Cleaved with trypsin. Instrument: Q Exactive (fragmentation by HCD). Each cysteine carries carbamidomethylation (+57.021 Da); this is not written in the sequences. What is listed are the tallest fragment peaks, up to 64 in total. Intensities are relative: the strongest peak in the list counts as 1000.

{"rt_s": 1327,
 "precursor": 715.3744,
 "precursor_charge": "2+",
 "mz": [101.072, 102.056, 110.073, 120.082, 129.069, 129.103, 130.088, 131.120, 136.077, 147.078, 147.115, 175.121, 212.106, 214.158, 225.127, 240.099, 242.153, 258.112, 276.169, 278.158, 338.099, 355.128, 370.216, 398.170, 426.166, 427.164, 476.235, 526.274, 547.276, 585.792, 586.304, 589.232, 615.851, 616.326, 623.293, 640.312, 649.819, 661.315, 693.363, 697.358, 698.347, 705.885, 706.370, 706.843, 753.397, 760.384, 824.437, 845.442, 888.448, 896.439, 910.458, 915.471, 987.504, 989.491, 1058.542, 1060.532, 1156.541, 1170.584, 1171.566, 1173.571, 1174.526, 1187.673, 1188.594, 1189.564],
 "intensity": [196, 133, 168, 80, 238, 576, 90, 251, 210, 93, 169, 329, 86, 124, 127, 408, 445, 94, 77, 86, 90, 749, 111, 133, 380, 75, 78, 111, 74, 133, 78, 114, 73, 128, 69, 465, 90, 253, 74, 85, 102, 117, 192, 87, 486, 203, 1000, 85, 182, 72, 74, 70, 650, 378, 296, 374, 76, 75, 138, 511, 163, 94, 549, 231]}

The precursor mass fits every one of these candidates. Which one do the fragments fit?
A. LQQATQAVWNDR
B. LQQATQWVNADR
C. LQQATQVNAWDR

C, namely LQQATQVNAWDR. For the b and y ions, the match counts are 8 for A, 8 for B and 10 for C.

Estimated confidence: almost certain
Assigned peaks:
mz,ion
1188.594,y10
242.153,b2
989.491,y8
1060.532,y9
175.121,y1
661.315,y5
760.384,y6
101.072,immonium Q
706.370,prec-H2O²⁺
888.448,y7
1171.566,y10-NH3
585.792,y10-H2O²⁺
225.127,b2-NH3
214.158,a2
370.216,b3
649.819,y11-H2O²⁺
476.235,y3
1170.584,y10-H2O
547.276,y4